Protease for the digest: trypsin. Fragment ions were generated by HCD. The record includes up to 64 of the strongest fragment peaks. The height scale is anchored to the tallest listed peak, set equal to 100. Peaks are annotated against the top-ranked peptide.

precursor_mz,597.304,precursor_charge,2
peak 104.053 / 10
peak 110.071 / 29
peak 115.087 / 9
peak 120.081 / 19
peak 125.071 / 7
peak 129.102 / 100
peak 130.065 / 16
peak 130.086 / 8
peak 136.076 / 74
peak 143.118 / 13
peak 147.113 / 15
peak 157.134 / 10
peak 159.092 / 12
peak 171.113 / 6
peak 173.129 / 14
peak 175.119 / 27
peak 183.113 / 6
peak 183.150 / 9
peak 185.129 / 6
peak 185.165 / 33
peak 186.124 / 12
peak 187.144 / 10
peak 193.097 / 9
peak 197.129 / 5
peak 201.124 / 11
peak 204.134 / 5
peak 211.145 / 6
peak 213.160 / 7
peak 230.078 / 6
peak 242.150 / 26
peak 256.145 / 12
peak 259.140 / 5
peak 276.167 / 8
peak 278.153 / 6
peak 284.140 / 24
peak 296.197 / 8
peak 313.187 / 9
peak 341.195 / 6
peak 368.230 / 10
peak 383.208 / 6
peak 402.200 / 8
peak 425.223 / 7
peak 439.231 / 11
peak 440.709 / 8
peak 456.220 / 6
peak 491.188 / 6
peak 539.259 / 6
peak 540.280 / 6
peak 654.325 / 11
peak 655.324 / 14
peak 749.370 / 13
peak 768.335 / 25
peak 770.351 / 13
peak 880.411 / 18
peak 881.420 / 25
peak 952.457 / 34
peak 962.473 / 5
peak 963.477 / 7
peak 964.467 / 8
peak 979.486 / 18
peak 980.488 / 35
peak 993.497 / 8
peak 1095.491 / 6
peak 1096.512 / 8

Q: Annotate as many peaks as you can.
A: y1 (147.11), y2 (204.13), y3 (341.20), y4 (456.22), y7 (749.37), y8 (880.41), y8^2+ (440.71), y9 (993.50), b2 (201.12), y1-18 (129.10), y1-17 (130.09), y2-18 (186.12), y10-17^2+ (539.26), b2-18 (183.11), b3-18 (296.20), a2 (173.13), imm M (104.05), imm H (110.07)

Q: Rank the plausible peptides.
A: VTIMGHVDHGK
How sure: strong, 90%

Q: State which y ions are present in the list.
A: y1, y2, y3, y4, y7, y8 and y9.